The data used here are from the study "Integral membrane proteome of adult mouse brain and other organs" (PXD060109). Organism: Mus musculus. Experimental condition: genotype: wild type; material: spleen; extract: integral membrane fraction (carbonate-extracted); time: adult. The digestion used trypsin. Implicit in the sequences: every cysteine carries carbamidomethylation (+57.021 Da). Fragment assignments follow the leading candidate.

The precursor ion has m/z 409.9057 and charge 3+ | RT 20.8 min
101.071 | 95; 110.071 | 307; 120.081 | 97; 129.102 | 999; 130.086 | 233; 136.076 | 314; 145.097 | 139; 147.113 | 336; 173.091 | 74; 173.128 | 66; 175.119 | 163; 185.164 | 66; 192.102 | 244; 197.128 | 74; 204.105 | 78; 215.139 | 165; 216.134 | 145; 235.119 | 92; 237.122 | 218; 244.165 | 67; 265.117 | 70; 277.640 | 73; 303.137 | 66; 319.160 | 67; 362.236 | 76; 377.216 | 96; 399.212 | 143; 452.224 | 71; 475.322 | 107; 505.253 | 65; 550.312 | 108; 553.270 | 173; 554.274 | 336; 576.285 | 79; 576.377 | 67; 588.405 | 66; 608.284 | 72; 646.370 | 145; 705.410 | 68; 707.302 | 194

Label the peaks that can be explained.
129.102 y1-H2O+ | 147.113 y1+ | 110.071 imm(H) | 130.086 y1-NH3+ | 216.134 a2+ | 550.312 y10++ | 475.322 y4+ | 362.236 y3+ | 452.224 b4+ | 588.405 y5+

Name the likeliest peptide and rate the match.
KDAHSTLLSKK (high, 99%)

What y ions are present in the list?
y1, y3, y4, y5 and y10.

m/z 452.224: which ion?
What appears at m/z 452.224 is b4+, namely the first 4 residues (KDAH), charge 1+.

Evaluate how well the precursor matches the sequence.
With a calculated m/z of 409.9067, the error comes to -2.5 ppm.